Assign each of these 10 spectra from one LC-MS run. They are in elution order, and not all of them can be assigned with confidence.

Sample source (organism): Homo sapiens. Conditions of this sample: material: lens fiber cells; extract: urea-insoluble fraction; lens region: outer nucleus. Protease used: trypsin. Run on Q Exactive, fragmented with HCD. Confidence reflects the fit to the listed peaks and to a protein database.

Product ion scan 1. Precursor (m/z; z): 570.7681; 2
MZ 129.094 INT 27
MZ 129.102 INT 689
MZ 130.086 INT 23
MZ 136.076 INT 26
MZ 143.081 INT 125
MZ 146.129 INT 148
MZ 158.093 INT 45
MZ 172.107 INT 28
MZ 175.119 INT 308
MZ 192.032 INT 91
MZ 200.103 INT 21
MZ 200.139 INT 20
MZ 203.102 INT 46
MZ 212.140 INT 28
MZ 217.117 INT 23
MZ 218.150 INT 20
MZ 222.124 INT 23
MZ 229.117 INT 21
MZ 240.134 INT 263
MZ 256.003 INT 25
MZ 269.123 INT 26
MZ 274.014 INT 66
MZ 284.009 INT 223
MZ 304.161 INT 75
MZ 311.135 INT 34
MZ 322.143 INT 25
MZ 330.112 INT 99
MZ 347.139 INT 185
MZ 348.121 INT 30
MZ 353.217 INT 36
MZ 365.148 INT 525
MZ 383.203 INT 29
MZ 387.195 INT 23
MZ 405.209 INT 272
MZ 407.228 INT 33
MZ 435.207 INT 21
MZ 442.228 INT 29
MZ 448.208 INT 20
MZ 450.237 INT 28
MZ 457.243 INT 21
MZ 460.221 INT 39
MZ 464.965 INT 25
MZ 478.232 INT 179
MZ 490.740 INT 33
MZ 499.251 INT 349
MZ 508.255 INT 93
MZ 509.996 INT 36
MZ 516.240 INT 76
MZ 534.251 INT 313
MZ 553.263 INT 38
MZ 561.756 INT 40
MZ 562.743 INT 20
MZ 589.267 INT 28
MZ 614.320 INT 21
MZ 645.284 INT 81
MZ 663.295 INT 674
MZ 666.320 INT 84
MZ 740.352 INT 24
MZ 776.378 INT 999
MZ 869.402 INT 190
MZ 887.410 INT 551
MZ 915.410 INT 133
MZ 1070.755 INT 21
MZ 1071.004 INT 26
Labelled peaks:
b7	776.378
b6	663.295
y3	365.148
b5	534.251
y3-H2O	347.139
y4	478.232
b6-H2O	645.284
b5-H2O	516.240
precursor-H2O²⁺	561.756
y4-H2O	460.221
y3-NH3	348.121
y5-H2O	589.267
imm. Y	136.076
First choice: ALYDAELSQM - 50%

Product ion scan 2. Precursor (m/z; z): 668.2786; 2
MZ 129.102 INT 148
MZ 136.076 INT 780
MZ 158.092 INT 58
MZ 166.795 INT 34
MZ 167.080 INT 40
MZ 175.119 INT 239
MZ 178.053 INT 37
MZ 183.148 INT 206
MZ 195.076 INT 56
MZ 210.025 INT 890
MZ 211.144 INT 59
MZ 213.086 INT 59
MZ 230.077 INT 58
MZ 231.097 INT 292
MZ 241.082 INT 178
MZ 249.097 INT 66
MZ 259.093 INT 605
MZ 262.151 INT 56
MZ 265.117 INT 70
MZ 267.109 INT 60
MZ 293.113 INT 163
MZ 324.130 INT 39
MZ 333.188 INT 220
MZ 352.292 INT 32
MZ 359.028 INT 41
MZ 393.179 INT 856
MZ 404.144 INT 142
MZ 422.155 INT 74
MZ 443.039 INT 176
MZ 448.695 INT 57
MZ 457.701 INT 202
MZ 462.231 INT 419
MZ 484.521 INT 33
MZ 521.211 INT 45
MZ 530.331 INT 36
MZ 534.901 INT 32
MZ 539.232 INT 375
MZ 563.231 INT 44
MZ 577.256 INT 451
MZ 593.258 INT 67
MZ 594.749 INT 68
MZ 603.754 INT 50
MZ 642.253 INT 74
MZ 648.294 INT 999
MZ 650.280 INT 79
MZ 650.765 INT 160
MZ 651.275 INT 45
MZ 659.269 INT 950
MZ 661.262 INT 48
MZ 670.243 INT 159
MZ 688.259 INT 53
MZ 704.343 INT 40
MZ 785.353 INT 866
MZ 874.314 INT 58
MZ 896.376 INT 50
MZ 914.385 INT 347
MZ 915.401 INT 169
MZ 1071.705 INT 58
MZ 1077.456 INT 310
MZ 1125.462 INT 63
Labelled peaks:
y6	648.294
precursor-H2O²⁺	659.269
y7	785.353
y7²⁺	393.179
imm. Y	136.076
b2	259.093
y5	577.256
y4	462.231
y9²⁺	539.232
y9	1077.456
a2	231.097
y1	175.119
y3	333.188
y8²⁺	457.701
b2-H2O	241.082
int. Q[Deamidated]Y	293.113
b5-H2O	670.243
b3-H2O	404.144
b3	422.155
int. Q[Deamidated]Y-CO	265.117
y10-H2O²⁺	594.749
int. EH-H2O	249.097
int. EH	267.109
y1-NH3	158.092
b7	874.314
y8-H2O²⁺	448.695
y2	262.151
b5	688.259
y10²⁺	603.754
y8-H2O	896.376
int. HAD	324.130
First choice: EQ[Deamidated]YEHADEASR - 99%

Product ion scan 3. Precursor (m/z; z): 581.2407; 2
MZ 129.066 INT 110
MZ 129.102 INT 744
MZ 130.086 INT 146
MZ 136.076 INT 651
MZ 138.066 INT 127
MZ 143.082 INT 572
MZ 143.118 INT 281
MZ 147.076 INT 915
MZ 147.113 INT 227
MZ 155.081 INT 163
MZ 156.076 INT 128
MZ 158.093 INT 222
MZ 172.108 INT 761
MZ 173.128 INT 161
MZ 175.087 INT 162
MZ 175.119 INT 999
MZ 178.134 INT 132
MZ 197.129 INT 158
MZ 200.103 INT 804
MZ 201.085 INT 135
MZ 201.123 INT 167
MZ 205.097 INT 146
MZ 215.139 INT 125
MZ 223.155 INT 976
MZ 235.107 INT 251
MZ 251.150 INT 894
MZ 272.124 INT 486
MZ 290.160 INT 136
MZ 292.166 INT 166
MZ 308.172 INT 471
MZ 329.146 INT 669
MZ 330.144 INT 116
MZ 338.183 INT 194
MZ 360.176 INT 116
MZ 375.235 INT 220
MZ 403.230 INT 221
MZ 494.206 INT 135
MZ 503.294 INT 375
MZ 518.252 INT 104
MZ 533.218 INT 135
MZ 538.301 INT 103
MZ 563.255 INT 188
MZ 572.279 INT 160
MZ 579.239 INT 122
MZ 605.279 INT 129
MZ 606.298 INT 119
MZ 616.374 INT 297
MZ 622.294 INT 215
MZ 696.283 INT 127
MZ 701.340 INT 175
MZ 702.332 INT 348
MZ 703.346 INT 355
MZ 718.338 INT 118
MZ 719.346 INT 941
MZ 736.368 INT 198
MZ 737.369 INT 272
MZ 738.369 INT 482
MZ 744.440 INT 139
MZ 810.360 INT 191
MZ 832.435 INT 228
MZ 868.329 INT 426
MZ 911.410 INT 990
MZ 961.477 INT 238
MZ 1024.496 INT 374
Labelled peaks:
y2	147.076
imm. Y	136.076
b8	868.329
b5	579.239
y2-H2O	129.066
First choice: GDYKDSSDFGA - 70%

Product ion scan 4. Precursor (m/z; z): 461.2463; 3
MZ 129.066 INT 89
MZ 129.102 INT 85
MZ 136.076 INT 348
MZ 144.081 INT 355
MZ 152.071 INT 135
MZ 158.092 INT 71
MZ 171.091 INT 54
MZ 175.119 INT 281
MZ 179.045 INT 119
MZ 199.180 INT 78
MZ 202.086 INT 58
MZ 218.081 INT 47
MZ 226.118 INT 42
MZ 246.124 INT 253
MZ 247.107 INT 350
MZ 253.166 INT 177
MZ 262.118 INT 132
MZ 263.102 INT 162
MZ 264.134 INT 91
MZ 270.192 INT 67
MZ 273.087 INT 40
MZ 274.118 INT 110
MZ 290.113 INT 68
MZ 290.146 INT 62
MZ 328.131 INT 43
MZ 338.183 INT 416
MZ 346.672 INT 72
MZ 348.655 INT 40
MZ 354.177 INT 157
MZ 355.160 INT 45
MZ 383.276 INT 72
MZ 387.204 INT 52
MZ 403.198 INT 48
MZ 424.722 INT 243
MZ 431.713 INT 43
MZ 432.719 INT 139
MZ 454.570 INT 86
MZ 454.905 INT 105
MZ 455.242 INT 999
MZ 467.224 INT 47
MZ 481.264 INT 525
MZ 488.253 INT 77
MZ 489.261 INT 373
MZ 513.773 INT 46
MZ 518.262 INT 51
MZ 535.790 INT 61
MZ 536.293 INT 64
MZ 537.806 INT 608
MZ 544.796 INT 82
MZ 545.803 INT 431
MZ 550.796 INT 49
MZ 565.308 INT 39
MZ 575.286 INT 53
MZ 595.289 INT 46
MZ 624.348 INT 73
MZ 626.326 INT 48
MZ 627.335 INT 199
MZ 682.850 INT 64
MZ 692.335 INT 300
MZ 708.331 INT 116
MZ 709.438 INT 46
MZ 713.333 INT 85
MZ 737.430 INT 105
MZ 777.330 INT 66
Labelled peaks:
precursor-H2O³⁺	455.242
y8²⁺	545.803
y2	338.183
y7²⁺	489.261
imm. Y	136.076
y1	175.119
y9²⁺	627.335
y6²⁺	432.719
y5	708.331
b2-H2O	274.118
a2	264.134
int. LLR	383.276
y1-NH3	158.092
b3-H2O	387.204
y3	467.224
b8-H2O²⁺	513.773
y4	595.289
First choice: QYLLRP[Oxidation]QEYR - 30%

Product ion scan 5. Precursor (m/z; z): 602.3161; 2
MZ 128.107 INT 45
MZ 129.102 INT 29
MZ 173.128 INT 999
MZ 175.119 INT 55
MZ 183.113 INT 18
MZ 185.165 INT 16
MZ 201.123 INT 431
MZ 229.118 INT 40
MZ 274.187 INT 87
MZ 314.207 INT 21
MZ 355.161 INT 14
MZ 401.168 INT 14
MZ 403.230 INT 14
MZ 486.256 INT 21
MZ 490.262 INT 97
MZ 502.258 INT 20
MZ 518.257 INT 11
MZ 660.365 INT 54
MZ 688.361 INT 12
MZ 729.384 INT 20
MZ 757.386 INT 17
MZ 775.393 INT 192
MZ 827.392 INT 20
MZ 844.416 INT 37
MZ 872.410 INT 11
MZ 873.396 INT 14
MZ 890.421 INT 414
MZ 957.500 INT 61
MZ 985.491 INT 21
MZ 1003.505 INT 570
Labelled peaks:
a2	173.128
y9	1003.505
b2	201.123
y8	890.421
y7	775.393
y4	490.262
y2	274.187
y1	175.119
y6	660.365
int. LD	229.118
y9-H2O	985.491
b3	314.207
y9²⁺	502.258
b2-H2O	183.113
y7-H2O	757.386
y8-NH3	873.396
int. LDS[Formyl]G	401.168
y3	403.230
y8-H2O	872.410
First choice: TVLDS[Formyl]GISEVR - 70%; or TVLDSGIS[Formyl]EVR - 20%

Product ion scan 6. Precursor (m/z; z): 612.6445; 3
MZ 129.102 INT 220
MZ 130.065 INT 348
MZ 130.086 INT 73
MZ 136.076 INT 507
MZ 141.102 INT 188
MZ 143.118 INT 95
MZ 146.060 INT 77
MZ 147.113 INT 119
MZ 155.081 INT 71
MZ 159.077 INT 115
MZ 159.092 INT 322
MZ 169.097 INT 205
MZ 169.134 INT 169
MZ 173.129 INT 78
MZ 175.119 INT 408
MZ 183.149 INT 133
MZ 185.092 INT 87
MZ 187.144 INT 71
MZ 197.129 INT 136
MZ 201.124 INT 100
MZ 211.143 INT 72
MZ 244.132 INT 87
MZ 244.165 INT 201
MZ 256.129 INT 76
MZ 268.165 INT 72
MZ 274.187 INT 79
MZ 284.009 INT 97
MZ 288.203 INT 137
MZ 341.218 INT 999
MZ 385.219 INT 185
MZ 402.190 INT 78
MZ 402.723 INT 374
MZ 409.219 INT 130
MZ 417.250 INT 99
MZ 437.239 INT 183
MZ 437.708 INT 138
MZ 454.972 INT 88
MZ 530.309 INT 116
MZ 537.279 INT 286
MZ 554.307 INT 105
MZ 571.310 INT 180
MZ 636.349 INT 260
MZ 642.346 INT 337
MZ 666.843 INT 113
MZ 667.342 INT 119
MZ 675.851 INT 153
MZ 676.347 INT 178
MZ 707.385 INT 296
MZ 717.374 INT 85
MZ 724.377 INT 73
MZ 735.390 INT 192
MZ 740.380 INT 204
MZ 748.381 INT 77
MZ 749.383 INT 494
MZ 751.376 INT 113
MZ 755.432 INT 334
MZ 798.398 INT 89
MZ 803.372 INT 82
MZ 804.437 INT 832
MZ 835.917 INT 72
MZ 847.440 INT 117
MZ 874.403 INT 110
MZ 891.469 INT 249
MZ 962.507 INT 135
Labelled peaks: none made
First choice: no peptide assigned

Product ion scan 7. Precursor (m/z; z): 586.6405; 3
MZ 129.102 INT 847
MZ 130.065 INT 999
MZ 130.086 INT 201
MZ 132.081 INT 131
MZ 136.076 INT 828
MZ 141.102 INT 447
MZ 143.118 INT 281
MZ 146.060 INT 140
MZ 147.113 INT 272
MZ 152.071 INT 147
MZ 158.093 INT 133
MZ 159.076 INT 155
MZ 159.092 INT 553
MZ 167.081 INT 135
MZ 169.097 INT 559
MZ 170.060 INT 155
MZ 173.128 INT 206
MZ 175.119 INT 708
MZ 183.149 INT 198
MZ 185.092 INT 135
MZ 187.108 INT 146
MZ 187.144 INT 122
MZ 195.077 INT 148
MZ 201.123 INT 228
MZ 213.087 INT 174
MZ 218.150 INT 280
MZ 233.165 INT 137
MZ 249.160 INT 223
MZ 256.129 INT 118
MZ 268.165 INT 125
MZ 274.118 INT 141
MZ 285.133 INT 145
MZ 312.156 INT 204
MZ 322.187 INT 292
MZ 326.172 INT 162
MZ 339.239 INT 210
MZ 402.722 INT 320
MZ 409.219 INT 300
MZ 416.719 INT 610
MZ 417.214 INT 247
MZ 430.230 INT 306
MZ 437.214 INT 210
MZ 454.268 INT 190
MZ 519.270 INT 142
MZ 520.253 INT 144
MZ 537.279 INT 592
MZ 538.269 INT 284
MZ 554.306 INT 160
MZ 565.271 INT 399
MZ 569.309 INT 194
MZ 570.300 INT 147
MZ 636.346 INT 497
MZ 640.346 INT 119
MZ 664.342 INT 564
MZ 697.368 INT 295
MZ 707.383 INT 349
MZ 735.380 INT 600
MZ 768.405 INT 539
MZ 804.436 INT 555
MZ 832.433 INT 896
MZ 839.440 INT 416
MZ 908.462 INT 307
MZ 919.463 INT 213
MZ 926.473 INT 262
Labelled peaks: none made
First choice: no reliable match

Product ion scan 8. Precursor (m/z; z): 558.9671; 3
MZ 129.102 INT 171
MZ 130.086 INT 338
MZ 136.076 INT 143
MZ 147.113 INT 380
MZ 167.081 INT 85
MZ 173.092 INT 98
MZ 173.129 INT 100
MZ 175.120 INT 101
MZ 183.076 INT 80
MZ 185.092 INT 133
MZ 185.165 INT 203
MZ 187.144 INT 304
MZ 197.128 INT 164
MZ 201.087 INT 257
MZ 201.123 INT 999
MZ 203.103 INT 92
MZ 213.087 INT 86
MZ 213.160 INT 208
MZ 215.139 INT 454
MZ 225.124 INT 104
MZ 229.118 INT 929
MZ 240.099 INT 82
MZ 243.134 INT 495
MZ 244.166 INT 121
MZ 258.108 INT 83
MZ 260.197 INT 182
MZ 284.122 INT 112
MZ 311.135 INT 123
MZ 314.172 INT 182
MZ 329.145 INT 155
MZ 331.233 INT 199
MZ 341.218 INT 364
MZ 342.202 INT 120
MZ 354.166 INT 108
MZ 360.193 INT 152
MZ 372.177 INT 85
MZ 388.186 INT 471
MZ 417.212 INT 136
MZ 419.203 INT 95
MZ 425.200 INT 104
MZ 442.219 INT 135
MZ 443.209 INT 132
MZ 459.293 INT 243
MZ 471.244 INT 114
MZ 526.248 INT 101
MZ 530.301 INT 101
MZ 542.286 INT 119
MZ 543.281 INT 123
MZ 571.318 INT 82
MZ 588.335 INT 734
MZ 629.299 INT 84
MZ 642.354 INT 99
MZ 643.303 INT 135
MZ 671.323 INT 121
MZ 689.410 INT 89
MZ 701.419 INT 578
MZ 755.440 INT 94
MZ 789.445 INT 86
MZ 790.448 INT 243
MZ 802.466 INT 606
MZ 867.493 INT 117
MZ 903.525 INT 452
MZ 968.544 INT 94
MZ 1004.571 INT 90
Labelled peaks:
a2	201.123
b2	229.118
y5	588.335
y7	802.466
y6	701.419
int. EL	243.134
int. TL	215.139
y1	147.113
y1-NH3	130.086
int. TL-CO	187.144
int. Q[Deamidated]A	201.087
y4	459.293
y3	331.233
y2	260.197
int. LQ[Deamidated]A	314.172
y1-H2O	129.102
int. TL-H2O	197.128
int. EQA	329.145
int. TT-H2O	185.092
int. EQA-H2O	311.135
b6	671.323
b3	342.202
b5	542.286
b4	471.244
int. ELQ[Deamidated]-H2O	354.166
int. EL-H2O	225.124
int. Q[Deamidated]A-CO	173.092
int. TT	203.103
y9	1004.571
int. ELQ[Deamidated]	372.177
int. EQ	258.108
int. EQ-H2O	240.099
First choice: VELQ[Deamidated]AQ[Deamidated]TTTLEQAIK - 98%

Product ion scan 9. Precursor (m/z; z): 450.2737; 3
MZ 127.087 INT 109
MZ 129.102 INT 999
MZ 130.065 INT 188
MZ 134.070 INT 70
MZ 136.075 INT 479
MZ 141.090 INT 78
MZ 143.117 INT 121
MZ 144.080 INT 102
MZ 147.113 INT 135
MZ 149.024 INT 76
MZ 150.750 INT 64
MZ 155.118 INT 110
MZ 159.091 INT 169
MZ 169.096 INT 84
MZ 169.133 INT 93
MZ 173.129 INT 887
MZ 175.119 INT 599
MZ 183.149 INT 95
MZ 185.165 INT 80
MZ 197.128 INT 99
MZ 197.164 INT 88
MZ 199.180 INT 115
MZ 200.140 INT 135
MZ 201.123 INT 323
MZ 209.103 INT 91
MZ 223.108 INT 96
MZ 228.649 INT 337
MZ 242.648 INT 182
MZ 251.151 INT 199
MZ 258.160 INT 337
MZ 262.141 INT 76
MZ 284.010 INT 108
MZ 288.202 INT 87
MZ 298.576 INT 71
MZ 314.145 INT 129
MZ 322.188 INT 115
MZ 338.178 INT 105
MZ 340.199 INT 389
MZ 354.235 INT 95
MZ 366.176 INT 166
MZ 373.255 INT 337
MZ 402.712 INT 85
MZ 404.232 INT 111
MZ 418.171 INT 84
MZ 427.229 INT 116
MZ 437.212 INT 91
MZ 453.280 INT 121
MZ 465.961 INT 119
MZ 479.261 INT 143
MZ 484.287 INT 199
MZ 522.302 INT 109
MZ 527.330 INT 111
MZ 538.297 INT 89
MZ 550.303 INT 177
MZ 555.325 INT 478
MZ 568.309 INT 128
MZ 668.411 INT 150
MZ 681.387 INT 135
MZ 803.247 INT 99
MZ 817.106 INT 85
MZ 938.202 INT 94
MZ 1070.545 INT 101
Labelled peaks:
b5	555.325
y3	340.199
b4	484.287
b4²⁺	242.648
y5-H2O	550.303
b6	668.411
y6	681.387
y5	568.309
y4	453.280
y3-H2O	322.188
a5	527.330
b5-NH3	538.297
First choice: KLNQALLDLHAL - 99%

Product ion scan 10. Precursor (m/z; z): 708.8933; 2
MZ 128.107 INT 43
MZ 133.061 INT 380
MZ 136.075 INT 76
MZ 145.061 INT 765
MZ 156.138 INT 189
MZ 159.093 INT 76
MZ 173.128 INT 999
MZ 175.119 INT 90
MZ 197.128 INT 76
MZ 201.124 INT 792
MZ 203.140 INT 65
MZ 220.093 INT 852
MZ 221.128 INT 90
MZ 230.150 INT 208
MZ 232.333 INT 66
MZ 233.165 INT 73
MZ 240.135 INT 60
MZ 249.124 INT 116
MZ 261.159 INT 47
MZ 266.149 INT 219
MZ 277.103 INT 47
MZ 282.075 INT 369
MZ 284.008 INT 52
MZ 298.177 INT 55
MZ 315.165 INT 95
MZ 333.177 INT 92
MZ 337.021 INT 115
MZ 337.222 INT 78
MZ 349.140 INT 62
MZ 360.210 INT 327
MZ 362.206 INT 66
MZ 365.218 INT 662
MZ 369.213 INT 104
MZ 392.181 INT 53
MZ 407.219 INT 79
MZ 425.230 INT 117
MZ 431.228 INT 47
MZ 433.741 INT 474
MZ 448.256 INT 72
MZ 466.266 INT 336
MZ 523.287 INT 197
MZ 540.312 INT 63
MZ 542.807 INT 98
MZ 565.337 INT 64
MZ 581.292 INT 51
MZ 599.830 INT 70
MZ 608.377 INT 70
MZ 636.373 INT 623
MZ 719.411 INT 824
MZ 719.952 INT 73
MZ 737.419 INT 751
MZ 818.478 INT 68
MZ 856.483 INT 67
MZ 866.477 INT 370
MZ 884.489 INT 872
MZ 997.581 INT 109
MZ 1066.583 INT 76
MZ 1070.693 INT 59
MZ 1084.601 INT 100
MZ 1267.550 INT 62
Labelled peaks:
a2	173.128
y3	220.093
b2	201.124
int. VPPA	365.218
y2	133.061
b5	466.266
int. PPA	266.149
int. PPAVTG	523.287
int. PAVT	369.213
b11	1084.601
y4-H2O	315.165
y4	333.177
b11-H2O	1066.583
b5-H2O	448.256
b9-H2O	818.478
int. ITF	362.206
b6	565.337
b3	298.177
y6	581.292
First choice: TVPPAVTGITFLSGG - 99%